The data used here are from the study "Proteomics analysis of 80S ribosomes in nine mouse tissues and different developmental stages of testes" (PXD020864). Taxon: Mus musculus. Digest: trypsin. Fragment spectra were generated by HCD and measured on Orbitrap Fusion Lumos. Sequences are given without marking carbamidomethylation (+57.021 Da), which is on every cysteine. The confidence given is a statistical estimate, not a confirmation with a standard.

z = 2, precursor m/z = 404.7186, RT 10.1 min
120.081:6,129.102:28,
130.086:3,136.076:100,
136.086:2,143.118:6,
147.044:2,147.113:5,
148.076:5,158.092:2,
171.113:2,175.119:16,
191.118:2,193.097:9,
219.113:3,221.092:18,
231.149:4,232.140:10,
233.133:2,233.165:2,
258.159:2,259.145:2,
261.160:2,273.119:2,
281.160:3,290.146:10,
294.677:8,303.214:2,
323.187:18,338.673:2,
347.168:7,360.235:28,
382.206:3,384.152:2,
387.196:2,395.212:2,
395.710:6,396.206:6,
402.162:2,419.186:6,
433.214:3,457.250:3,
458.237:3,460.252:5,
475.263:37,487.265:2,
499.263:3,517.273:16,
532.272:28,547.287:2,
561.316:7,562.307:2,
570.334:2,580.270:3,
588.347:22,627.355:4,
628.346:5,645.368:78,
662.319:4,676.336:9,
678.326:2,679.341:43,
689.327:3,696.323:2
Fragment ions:
129.102: y1-H2O
130.086: y1-NH3
136.076: immonium Y
143.118: int. GL-CO
147.113: y1
171.113: int. GL
193.097: a2
221.092: b2
294.677: y5 2+
303.214: y2
323.187: y6 2+
360.235: y3
395.710: precursor-H2O 2+
396.206: precursor-NH3 2+
457.250: y4-H2O
458.237: y4-NH3
475.263: y4
570.334: y5-H2O
588.347: y5
627.355: y6-H2O
628.346: y6-NH3
645.368: y6
662.319: b6
Top candidate: YGLDGRK 99%
Modifications: none
Theoretical neutral mass: 807.4239 Da
Precursor error: -1.6 ppm
Matched intensity: 64%
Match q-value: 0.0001
Protein match: Alpha-2-macroglobulin receptor-associated protein (Lrpap1, P55302)
Location: 125-131